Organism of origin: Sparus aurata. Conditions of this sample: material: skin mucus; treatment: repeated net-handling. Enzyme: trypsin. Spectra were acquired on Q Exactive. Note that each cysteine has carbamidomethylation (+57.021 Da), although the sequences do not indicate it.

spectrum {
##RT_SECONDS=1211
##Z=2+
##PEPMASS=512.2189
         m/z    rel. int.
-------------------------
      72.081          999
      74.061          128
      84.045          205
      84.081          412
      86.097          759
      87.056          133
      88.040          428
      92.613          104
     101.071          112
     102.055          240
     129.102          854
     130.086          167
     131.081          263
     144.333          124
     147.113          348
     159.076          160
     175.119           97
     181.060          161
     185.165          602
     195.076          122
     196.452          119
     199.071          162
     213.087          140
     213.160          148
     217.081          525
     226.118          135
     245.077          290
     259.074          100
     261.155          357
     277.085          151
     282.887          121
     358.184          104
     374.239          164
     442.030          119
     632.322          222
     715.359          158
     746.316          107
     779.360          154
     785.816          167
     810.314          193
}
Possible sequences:
- DEM[Oxidation]EELNK [99%]
Elemental formula: C40H66N10O19S | Explained intensity: 54% | Cleavages seen: 5 of 7 | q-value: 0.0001 | Protein match: Leucine rich repeat containing 47 (LRRC47, A0A671U3E4) | Stretches of unproven order: D1-E2
Identified fragments:
ion	m/z
y1-H2O	129.10
L/I immonium	86.10
a2	217.08
a1	88.04
K-NH3 immonium	84.08
y2	261.16
y1	147.11
b2	245.08
E immonium	102.06
y5	632.32
E-H2O immonium	84.05
y1-NH3	130.09
y3	374.24
y6-CH4SO	715.36
y6	779.36
N immonium	87.06